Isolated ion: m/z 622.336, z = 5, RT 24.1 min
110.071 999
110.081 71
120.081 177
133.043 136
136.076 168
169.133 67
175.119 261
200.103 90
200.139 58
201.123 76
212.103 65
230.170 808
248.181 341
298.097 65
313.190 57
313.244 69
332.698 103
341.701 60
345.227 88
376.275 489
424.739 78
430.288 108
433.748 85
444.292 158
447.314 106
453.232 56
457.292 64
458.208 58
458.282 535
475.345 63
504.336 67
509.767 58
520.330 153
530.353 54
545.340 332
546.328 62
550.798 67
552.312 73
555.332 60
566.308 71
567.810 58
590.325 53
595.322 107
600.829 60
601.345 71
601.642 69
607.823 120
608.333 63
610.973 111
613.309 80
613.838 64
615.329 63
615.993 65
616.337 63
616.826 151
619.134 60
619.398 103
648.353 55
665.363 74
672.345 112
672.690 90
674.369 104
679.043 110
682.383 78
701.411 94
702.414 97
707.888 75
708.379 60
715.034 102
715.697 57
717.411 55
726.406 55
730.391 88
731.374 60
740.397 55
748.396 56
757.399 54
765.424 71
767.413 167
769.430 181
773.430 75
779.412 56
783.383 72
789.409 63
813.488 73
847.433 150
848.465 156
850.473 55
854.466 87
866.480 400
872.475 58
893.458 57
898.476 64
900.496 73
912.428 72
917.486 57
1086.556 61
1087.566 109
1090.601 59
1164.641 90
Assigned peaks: [(175.12, "y1 +R"), (345.23, "y3 +VA"), (444.29, "y4 +V"), (545.34, "y5 +T"), (341.70, "y6++ +H"), (866.48, "y8 +PS"), (433.75, "y8++"), (1164.64, "y11 +AQV"), (707.89, "y13++ +HL"), (458.28, "b1 +[+229.1629]-K[+100.0160]"), (555.33, "b2 +P"), (769.43, "b4 +VD"), (898.48, "b5 +E"), (767.41, "b8++ +YK[+229.1629]D"), (847.43, "b9++ +C[+57.0215]"), (610.97, "b10+++ +H"), (672.35, "b12+++ +LA"), (715.03, "b13+++ +Q"), (665.36, "y6-NH3"), (332.70, "y6-H2O++"), (848.47, "y8-H2O"), (424.74, "y8-H2O++"), (779.41, "y14-NH3++"), (430.29, "a1"), (200.10, "internal-AQ"), (201.12, "internal-TV"), (298.10, "internal-C[+57.0215]H"), (110.07, "imm. H"), (133.04, "imm. C(cam)"), (136.08, "imm. Y"), (230.17, "cleaved tag")]
Hits:
#1 [+229.1629]-K[+100.0160]PVDEYK[+229.1629]DC[+57.0215]HLAQVPSHTVVAR: 90%
Mods: a TMT 6/10/11-plex tag on the N-terminus, succinylation on K1, a TMT 6/10/11-plex tag on K7 and carbamidomethylation on C9
Chemical formula: C131[13C]8H221N35[15N]2O41S
Share of listed intensity explained: 51%
Backbone bonds with an ion: 16 of 21
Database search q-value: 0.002
Source protein: Serotransferrin (TF, P02787)
Location: 252-273
Residues the ladder does not order: V3-D4, Y6-D8, P15-S16, V20-A21

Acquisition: organism=Homo sapiens. The enzyme used for digestion was trypsin. Instrument = Orbitrap Exploris 480; fragmentation = HCD.